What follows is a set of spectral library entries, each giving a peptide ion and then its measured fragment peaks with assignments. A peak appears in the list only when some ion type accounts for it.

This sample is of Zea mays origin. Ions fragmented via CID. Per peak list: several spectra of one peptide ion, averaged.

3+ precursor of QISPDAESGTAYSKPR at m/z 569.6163
214.153=27 [a2+]
242.146=25 [b2+]
272.170=25 [y2+]
284.121=23 [internal PDA]
311.168=32 [b3-H2O+]
312.154=19 [b3-NH3+]
313.186=38 [internal SKP]
316.117=15 [internal DAE]
325.683=15 [y5++]
413.164=17 [internal PDAE]
440.238=16 [y8++]
460.225=80 [y13+++]
483.756=21 [y9++]
487.294=37 [y4+]
489.232=33 [y14+++]
489.567=43 [y14+++ 13C]
563.611=100 [parent-H2O+++]
583.788=18 [y11++]
641.307=20 [y12++]
650.356=35 [y5+]
689.831=82 [y13++]
721.395=16 [y6+]
733.346=61 [y14++]
966.498=23 [y9+]
Certainty: 0.99

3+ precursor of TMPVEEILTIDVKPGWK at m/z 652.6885
455.205=37 [internal PVEE]
487.261=26 [y4+]
568.290=56 [internal PVEEI]
575.318=100 [y15+++]
615.352=21 [y5+]
681.369=45 [internal PVEEIL]
699.892=14 [y12++]
714.421=11 [y6+]
764.409=51 [y13++]
813.948=35 [y14++]
829.446=38 [y7+]
853.965=5 [y15-NH3++]
862.472=96 [y15++]
942.532=29 [y8+]
1043.568=21 [y9+]
1156.664=10 [y10+]
Certainty: 0.99

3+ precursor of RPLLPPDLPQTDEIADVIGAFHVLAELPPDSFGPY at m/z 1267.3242
279.130=22 [y2+]
310.137=4 [internal PPD]
336.152=18 [y3+]
397.167=3 [internal PPDS]
480.324=5 [b4+]
483.219=4 [y4+]
570.248=2 [y5+]
736.882=2 [b13++]
782.328=7 [y7+]
789.452=6 [b7+]
793.428=1 [b14++]
828.946=1 [b15++]
861.370=3 [y8-H2O+]
879.380=100 [y8+]
886.460=3 [b16++]
902.537=3 [b8+]
935.992=4 [b17++]
992.463=10 [y9+]
992.535=3 [b18++]
1021.042=1 [b19++]
1021.548=1 [b19++ 13C]
1056.563=1 [b20++]
1057.059=2 [b20++ 13C]
1121.509=2 [y10+]
1192.545=3 [y11+]
1198.625=3 [b22++]
1248.161=2 [b23++]
1304.703=4 [b24++]
1340.223=3 [b25++]
1461.285=22 [b27++]
1509.809=1 [b28++]
Certainty: 0.99